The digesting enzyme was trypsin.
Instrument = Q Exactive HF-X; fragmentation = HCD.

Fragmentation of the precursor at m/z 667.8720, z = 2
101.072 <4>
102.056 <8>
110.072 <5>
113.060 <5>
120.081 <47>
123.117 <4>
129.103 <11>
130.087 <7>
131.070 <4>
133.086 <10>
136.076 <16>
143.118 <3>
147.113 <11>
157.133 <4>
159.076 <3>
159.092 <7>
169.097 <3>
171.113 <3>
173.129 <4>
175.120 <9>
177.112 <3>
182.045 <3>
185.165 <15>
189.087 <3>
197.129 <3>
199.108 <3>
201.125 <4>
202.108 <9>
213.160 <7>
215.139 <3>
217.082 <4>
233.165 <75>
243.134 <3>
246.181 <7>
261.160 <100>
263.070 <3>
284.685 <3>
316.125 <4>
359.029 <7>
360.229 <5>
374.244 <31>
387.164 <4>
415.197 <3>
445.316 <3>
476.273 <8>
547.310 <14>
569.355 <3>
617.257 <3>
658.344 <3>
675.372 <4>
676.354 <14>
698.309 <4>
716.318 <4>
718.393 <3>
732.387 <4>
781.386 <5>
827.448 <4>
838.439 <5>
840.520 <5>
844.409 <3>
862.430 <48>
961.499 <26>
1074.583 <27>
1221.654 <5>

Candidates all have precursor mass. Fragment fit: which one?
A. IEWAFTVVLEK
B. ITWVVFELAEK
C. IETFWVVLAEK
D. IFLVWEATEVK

Candidate D. The counts of b and y ions that match are 3 for A, 3 for B, 3 for C and 11 for D.

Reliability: 0.99
Assigned peaks:
102.056: imm E
120.081: imm F
129.103: y1-H2O
130.087: y1-NH3
147.113: y1
159.092: imm W
185.165: internal LV-CO
213.160: internal LV
233.165: a2
246.181: y2
261.160: b2
360.229: internal FLV
374.244: b3
387.164: internal WEA
415.197: internal VWE
476.273: y4
547.310: y5
658.344: y6-H2O
676.354: y6
862.430: y7
961.499: y8
1074.583: y9
1221.654: y10